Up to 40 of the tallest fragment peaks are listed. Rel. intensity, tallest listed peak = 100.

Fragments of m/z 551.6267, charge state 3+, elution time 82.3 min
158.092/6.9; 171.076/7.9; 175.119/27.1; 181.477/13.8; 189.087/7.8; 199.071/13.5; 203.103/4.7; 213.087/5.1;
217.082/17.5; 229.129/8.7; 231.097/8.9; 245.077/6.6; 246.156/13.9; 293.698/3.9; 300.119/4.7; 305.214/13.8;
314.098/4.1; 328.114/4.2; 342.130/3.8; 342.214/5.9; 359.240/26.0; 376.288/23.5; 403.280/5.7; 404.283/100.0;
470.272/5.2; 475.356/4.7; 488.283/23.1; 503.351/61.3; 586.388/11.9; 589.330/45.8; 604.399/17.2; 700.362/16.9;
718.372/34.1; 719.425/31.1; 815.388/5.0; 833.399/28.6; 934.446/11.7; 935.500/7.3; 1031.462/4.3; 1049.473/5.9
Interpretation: (+304.21)-VVTDTDETELAR (prob. 0.99)
Modified residues: a TMTpro tag on the N-terminus | Formula: C63[13C]7H118N16[15N]2O27 | Calculated monoisotopic mass: 1651.8589 Da | Mass error: -0.4 ppm | Matched intensity: 93% | Bonds covered: 11 of 11 | Neutral mass: 1651.858 Da | Residues whose order the peaks leave open: none
Annotated peaks:
m/z 158.092: y1-17
m/z 175.119: y1
m/z 189.087: internal-TD-28
m/z 199.071: internal-TD-18
m/z 203.103: internal-ET-28
m/z 213.087: internal-ET-18
m/z 217.082: internal-TD
m/z 229.129: y2-17
m/z 231.097: internal-ET
m/z 245.077: internal-DE
m/z 246.156: y2
m/z 305.214: tag ion
m/z 342.214: y3-17
m/z 359.240: y3
m/z 376.288: a1
m/z 404.283: b1
m/z 470.272: y4-18
m/z 475.356: a2
m/z 488.283: y4
m/z 503.351: b2
m/z 586.388: b3-18
m/z 589.330: y5
m/z 604.399: b3
m/z 700.362: y6-18
m/z 718.372: y6
m/z 719.425: b4
m/z 815.388: y7-18
m/z 833.399: y7
m/z 934.446: y8
m/z 935.500: b6
m/z 1031.462: y9-18
m/z 1049.473: y9

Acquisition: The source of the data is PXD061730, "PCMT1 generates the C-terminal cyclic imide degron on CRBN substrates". Species in the dataset: Homo sapiens and Mus musculus. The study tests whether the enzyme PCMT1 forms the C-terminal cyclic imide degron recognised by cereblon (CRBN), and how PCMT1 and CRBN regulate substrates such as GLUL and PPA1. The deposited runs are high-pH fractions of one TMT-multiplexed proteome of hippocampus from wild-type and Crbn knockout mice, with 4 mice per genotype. Conditions of this sample: run type: fraction series; material: hippocampus; tmt channels: wild type and Crbn knockout mice (4 each); fraction: 4. Protease: trypsin. For these measurements the instrument was Orbitrap Eclipse and fragmentation was done by HCD.